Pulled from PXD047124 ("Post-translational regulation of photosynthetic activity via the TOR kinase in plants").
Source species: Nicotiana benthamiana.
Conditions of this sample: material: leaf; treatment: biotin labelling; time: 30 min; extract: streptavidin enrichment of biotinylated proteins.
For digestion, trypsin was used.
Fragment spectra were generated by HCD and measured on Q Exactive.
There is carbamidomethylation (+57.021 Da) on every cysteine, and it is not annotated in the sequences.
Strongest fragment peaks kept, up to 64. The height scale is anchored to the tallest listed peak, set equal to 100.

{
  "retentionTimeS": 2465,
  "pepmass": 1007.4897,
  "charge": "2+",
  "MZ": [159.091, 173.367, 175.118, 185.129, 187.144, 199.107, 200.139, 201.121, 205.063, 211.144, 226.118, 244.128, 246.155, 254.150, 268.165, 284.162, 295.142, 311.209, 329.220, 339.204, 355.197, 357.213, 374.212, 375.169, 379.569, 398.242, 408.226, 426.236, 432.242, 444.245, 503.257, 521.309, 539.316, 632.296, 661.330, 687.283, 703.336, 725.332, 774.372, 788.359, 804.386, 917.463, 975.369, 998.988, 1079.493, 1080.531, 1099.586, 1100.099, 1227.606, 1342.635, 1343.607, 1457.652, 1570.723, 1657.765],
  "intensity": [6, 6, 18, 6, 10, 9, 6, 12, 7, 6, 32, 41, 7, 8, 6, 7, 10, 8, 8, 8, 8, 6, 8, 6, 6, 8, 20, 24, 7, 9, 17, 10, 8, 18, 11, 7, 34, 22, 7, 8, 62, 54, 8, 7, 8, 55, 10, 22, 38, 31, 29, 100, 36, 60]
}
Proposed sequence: no reliable match